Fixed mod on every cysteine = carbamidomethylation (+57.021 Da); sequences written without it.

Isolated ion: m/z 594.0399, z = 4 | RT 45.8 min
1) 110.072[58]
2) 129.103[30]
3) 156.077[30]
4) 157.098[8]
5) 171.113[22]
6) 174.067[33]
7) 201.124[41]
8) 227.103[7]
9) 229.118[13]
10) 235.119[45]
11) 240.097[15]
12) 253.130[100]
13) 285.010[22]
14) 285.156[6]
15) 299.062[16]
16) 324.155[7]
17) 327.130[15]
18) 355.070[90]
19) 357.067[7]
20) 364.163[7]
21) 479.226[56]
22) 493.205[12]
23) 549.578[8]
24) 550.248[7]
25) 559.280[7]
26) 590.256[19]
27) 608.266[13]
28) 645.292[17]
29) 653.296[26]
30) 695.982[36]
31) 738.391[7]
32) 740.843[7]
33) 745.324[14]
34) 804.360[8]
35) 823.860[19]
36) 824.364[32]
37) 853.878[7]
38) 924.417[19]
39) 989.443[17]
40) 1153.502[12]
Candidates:
1. LGVQQSLGWVHYM[+15.9949]IHEPEPH (0.90)
Chemical formula: C108H157N29O30S | Monoisotopic mass: 2372.1372 Da | Mass error: -2.8 ppm | Intensity explained: 60% | Bond coverage: 9 of 19 | Source protein: Cyclin-dependent kinases regulatory subunit 2 (CKS2, P33552) | Residues: 46-65 | Neutral mass: 2372.130 Da
Assignments:
immonium H: 110.07
GV-28 internal: 129.10
y(1): 156.08
GV internal: 157.10
b(2): 171.11
SL internal: 201.12
EP internal: 227.10
y(2)-18: 235.12
y(2): 253.13
GVQ internal: 285.16
PEP internal: 324.16
y(3)-18: 364.16
y(4): 479.23
HEPE internal: 493.21
y(5)-18: 590.26
y(5): 608.27
y(10)^2: 653.30
y(6): 745.32
y(13)^2: 824.36
y(15)^2: 924.42

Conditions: The sample comes from Homo sapiens. MS2 fragmentation method: HCD.